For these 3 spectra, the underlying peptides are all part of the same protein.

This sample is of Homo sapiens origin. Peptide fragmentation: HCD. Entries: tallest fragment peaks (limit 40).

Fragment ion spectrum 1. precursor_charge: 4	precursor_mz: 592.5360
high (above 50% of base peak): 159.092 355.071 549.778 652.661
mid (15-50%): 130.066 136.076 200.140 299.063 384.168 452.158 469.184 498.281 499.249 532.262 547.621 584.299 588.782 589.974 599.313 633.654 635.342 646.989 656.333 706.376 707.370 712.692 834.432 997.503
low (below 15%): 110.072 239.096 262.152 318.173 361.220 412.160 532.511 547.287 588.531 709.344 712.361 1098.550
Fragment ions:
262.152: y2 +SR
361.220: y3 +V
498.281: y4 +H
635.342: y5 +H
318.173: y5++
706.376: y6 +A
834.432: y7 +Q
997.503: y8 +Y
499.249: y8++
1098.550: y9 +T
549.778: y9++
599.313: y10++ +V
656.333: y11++ +N
547.287: y14+++ +RAT
589.974: y15+++ +Q
633.654: y16+++ +M
652.661: y17+++ +G
412.160: b3 +(pyro)-QNW
469.184: b4 +G
452.158: b4-NH3
384.168: a3
110.072: imm. H
136.076: imm. Y
159.092: imm. W
547.621: y14+++ iso1
Assignment: (pyro)-QNWGMQRATNVTYQAHHVSR (confidence 99%)

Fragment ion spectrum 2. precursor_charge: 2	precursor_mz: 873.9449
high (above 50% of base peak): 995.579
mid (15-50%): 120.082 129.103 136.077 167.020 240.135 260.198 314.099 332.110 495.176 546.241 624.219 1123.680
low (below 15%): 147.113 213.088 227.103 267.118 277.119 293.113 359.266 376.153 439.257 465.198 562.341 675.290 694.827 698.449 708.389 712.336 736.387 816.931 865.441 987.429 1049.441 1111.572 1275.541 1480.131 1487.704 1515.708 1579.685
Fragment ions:
147.113: y1 +K
260.198: y2 +L
359.266: y3 +V
698.449: y6 +PEL
995.579: y9 +PEA
1123.680: y10 +K
562.341: y10++
708.389: y12++ +YE
332.110: b3 +DSE
495.176: b4 +Y
624.219: b5 +E
1049.441: b9
1275.541: b11 +PE
694.827: b12++ +L
1487.704: b13 +V
129.103: y1-H2O
314.099: b3-H2O
865.441: p-NH3++
227.103: int(PE)
293.113: int(EY)
439.257: int(PELV)
136.077: imm. Y
Assignment: DSEYEKPEAPELVLK (confidence 99%)

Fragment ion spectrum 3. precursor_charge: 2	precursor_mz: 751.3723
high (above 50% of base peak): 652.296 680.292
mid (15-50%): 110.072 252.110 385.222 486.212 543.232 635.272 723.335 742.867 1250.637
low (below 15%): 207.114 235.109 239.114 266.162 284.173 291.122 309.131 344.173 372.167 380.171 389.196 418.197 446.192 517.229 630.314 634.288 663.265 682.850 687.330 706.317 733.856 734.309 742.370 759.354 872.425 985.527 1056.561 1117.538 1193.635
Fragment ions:
284.173: y2 +HK
385.222: y3 +T
759.354: y6 +MQD
380.171: y6++
872.425: y7 +L
985.527: y8 +L
1056.561: y9 +A
1250.637: y11 +GH
682.850: y12++ +N
252.110: b2 +HN
309.131: b3 +G
446.192: b4 +H
517.229: b5 +A
630.314: b6 +L
1117.538: b10
266.162: y2-H2O
291.122: b3-H2O
418.197: a4
742.370: p-H2O++
742.867: p-NH3++
110.072: imm. H
Assignment: HNGHALLMQDTHK (confidence 99%)

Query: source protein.
Bifunctional 3'-phosphoadenosine 5'-phosphosulfate synthase 1 (PAPSS1, O43252).

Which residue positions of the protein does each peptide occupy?
QNWGMQRATNVTYQAHHVSR (18-37), DSEYEKPEAPELVLK (189-203), HNGHALLMQDTHK (425-437).

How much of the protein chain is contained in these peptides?
The peptides cover 48 of the 624 residues, i.e. 8%.